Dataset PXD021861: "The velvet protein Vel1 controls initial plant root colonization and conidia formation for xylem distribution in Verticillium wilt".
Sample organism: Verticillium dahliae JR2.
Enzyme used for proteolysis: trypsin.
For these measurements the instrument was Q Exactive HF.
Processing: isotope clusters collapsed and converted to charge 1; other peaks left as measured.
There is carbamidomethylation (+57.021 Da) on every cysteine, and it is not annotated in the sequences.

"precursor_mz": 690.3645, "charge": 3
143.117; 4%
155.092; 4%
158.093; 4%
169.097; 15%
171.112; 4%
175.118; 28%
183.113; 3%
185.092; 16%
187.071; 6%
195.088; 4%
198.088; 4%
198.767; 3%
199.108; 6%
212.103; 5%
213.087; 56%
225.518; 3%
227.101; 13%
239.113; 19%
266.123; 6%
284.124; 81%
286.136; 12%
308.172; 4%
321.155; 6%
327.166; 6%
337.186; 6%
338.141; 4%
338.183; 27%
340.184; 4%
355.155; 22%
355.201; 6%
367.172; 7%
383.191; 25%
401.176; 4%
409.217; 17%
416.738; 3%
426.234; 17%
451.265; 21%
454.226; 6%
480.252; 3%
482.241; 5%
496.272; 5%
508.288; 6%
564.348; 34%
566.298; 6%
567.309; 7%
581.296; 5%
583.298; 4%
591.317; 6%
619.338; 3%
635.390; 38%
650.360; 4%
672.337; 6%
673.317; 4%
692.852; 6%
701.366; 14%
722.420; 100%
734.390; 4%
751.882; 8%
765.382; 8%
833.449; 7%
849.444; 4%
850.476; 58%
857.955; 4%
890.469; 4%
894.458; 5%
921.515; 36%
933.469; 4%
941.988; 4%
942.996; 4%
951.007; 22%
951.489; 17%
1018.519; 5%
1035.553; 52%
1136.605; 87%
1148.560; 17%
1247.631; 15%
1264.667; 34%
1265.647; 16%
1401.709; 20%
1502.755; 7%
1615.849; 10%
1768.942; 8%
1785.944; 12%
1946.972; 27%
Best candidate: APDAVLTHQTNAQSALLYR
Match probability: 99%
Explained intensity: 81%; Backbone bonds with an ion: 17 of 18; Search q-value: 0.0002; Order not fixed by the main ion series: A1-P2
Fragment matches:
143.117 → internal-AV-CO
158.093 → y1-NH3
169.097 → b2
171.112 → internal-AV
175.118 → y1
185.092 → internal-PD-CO
187.071 → internal-DA
213.087 → internal-PD
239.113 → internal-TH
266.123 → internal-HQ
284.124 → b3
321.155 → y2-NH3
327.166 → a4
338.183 → y2
355.155 → b4
367.172 → internal-THQ
383.191 → internal-PDAV
401.176 → internal-NAQS
416.738 → y7-H2O++
426.234 → a5
451.265 → y3
454.226 → b5
480.252 → internal-LTHQ
496.272 → internal-PDAVL
564.348 → y4
567.309 → b6
635.390 → y5
650.360 → b7-H2O
692.852 → y12-NH3++
701.366 → y12++
722.420 → y6
751.882 → y13++
833.449 → y7-NH3
849.444 → y15-NH3++
850.476 → y7
857.955 → y15++
921.515 → y8
933.469 → b9
941.988 → y17-H2O++
951.007 → y17++
1018.519 → y9-NH3
1035.553 → y9
1136.605 → y10
1148.560 → b11
1247.631 → y11-NH3
1264.667 → y11
1401.709 → y12
1502.755 → y13
1615.849 → y14
1768.942 → y16-NH3
1785.944 → y16